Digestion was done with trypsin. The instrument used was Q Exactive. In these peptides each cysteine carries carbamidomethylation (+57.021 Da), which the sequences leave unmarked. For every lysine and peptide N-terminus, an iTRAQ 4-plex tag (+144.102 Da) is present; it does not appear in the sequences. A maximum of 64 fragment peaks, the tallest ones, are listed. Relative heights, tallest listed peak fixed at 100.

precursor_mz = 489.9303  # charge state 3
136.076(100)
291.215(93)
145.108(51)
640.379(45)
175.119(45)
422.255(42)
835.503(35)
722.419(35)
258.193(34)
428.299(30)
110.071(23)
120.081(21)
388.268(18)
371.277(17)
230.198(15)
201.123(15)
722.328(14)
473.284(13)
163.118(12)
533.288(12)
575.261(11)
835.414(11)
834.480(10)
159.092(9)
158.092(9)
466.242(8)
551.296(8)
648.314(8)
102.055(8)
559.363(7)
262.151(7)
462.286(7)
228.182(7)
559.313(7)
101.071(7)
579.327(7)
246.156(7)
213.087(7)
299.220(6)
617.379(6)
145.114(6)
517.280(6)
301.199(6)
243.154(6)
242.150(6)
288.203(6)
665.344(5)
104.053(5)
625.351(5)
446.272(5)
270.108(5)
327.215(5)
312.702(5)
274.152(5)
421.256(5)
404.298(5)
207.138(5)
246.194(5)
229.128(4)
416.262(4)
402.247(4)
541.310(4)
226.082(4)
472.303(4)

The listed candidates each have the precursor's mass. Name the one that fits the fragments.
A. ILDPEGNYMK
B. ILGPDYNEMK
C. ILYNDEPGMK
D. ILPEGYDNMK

(B)
b and y ions with a match: 4 for A, 8 for B, 4 for C and 4 for D.

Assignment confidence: very strong
Peak identities: 291.22: y1 | 422.26: y2 | 551.30: y3 | 665.34: y4 | 258.19: b1 | 371.28: b2 | 428.30: b3 | 640.38: b5 | 533.29: y3-18 | 648.31: y4-17 | 230.20: a1 | 213.09: int PD | 270.11: int GPD | 102.06: imm E | 104.05: imm M | 136.08: imm Y | 145.11: tag ion